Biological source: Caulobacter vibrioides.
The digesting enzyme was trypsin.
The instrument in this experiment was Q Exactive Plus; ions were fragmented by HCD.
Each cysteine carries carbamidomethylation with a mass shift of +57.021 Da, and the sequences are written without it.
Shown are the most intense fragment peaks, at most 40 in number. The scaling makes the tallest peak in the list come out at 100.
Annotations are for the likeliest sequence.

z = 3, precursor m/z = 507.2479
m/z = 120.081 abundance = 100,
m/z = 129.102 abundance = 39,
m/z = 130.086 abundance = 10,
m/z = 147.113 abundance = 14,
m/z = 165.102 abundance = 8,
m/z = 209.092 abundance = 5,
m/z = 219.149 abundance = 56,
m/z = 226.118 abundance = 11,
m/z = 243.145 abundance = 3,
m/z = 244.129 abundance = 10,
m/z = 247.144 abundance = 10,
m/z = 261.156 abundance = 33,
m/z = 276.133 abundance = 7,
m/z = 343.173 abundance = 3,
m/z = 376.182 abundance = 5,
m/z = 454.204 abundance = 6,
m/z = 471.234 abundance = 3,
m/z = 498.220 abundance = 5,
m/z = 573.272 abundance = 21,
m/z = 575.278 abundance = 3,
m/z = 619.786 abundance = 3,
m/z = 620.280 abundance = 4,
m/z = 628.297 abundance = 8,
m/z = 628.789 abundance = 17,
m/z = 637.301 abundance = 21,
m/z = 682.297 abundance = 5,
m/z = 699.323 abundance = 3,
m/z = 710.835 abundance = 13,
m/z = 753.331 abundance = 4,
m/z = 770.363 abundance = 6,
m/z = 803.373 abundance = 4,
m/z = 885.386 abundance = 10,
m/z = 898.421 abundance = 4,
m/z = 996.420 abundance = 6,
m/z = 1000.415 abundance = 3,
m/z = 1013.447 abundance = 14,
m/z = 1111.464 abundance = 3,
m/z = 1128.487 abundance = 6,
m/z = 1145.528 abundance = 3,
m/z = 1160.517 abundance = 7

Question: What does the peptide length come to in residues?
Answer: Peptide length = 13 residues.

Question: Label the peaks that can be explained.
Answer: 147.11 y1, 261.16 y2, 376.18 y3, 575.28 y5, 803.37 y7, 1145.53 y10, 573.27 y10++, 637.30 y11++, 710.84 y12++, 247.14 b2, 129.10 y1-H2O, 130.09 y1-NH3, 243.15 y2-H2O, 244.13 y2-NH3, 471.23 y8-H2O++, 628.30 y11-H2O++, 628.79 y11-NH3++, 219.15 a2, 276.13 int(FQ), 343.17 int(GER), 120.08 imm. F

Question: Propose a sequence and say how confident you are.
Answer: VFQGERPMAQDNK
Certainty: 99%

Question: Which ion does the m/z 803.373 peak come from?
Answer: Peak at m/z 803.373, assigned y7: the last 7 residues (PMAQDNK), charge 1+.

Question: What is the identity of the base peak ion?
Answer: Peak m/z 120.081 -> imm. F: the immonium ion of phenylalanine.

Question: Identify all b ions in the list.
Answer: b2.

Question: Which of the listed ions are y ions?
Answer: y1, y2, y3, y5, y7, y10, y11 and y12.